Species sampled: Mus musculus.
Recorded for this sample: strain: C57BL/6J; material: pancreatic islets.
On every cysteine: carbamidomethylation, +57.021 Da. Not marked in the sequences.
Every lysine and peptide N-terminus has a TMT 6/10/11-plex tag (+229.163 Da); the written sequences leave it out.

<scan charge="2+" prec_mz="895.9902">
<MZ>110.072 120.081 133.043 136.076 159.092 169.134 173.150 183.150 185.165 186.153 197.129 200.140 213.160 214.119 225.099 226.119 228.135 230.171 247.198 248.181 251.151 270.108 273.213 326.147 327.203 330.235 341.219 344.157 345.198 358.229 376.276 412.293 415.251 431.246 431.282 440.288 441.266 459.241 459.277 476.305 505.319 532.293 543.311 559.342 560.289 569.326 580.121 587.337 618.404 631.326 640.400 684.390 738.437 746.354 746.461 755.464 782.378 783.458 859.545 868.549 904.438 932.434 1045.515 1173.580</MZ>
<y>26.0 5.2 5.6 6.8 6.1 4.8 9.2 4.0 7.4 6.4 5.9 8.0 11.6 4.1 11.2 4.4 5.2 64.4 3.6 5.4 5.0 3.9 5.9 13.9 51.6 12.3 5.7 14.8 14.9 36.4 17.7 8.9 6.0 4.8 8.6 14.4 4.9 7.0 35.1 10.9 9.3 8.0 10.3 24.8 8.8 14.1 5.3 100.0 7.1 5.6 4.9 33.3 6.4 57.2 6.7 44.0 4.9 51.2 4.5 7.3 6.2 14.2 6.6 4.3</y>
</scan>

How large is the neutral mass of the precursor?
With 1.00728 as the proton mass, (m/z − 1.00728) × 2 = 1789.966 Da.

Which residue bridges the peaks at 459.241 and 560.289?
The separation is 101.048, consistent with threonine (T) at residue mass 101.048.

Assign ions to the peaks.
Imm-W 159.092
whole tag 230.171
b1 345.198
y1 376.276
a2 431.246
b2 459.241
y2 505.319
a3 532.293
b3 560.289
y3 618.404
b4 631.326
b5 746.354
y4 746.461
y5 859.545
a6 904.438
b6 932.434
b7 1045.515
b8 1173.580

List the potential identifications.
N(+0.98)NTADWIQLEK (98%)

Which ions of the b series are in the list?
b1, b2, b3, b4, b5, b6, b7 and b8.

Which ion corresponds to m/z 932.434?
You are looking at b6 at m/z 932.434, which corresponds to the first 6 residues (NNTADW), charge 1+.